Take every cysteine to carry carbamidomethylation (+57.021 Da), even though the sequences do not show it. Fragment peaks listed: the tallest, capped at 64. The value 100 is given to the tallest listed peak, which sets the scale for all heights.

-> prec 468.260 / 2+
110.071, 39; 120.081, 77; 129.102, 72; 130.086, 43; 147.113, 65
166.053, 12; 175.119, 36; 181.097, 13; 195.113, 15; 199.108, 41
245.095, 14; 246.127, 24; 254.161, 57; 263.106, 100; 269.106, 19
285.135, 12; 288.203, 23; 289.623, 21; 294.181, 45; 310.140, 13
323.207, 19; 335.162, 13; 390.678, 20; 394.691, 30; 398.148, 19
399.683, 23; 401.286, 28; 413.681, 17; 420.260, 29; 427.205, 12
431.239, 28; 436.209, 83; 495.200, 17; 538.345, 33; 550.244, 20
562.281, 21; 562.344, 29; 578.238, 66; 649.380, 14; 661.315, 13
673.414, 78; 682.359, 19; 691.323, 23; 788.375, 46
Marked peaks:
147.11: y1 +K
294.18: y2 +F
431.24: y3 +H
129.10: y1-H2O
130.09: y1-NH3
110.07: Imm-H
120.08: Imm-F
Rank 1: FPLFHFK (90%)
Formula: C50H66N10O8 | Matched intensity: 26% | Bonds covered: 3 of 6 | Protein match: Nuclear receptor subfamily 4 group A member 3 (NR4A3, Q92570) | Residues: 188-194 | Neutral mass: 934.505 Da | Order not fixed by the main ion series: F1-F4

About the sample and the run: Organism(s): Homo sapiens. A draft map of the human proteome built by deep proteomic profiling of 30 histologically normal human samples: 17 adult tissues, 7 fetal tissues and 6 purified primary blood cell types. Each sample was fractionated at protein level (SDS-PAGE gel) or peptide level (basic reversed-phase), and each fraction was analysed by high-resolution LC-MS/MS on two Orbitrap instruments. Recorded for this sample: clinical group: histologically normal; time: adult; material: B cells; extract: basic reversed-phase peptide fractionation; method: basic reversed-phase fractionation, LTQ Orbitrap Elite; fraction: 09. Enzyme: trypsin. Precursor fragmentation: HCD.